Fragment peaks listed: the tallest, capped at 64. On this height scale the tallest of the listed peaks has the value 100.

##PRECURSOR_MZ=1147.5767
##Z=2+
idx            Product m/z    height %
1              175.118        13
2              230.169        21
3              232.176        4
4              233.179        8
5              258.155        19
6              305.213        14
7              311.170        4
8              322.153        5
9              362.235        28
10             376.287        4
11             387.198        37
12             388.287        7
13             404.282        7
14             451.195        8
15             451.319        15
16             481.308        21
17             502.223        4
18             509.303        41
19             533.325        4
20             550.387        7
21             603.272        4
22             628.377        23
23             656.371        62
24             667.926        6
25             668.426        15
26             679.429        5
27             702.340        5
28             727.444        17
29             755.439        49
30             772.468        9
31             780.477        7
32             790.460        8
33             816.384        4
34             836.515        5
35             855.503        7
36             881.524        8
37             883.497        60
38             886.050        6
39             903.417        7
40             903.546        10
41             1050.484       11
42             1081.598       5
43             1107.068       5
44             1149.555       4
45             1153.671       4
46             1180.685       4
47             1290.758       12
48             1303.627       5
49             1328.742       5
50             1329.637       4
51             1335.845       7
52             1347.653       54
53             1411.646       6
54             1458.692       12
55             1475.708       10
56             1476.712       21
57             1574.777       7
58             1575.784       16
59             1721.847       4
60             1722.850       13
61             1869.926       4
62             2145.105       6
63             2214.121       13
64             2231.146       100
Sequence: [TMTpro]-GFFVQPTVFSNVTDEM[Oxidation]R, probability 0.99
Mods: a TMTpro tag on the N-terminus and oxidation on M16 | Theoretical neutral mass: 2293.1374 Da | Mass error: +0.6 ppm | Bonds covered: 9 of 16 | Order not shown by the fragments: P6-T7, V8-D14
Interpreted peaks:
  175.118 y1
  258.155 y2-CH4SO
  305.213 tag ion
  322.153 y2
  362.235 b1
  387.198 y3-CH4SO
  451.195 y3
  481.308 a2
  502.223 y4-CH4SO
  509.303 b2
  603.272 y5-CH4SO
  628.377 a3
  656.371 b3
  702.340 y6-CH4SO
  727.444 a4
  755.439 b4
  816.384 y7-CH4SO
  855.503 a5
  883.497 b5
  903.417 y8-CH4SO
  1050.484 y9-CH4SO
  1081.598 b7
  1149.555 y10-CH4SO
  1347.653 y12-CH4SO
  1411.646 y12
  1475.708 y13-CH4SO
  1574.777 y14-CH4SO
  1721.847 y15-CH4SO

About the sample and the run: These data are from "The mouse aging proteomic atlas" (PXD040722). Organism(s): Mus musculus. Recorded for this sample: strain: C57BL/6J; genotype: wild type; mixed in run: ages 6, 15, 24 and 30 months. The protease used was trypsin. Analysis was carried out on Orbitrap Fusion Lumos.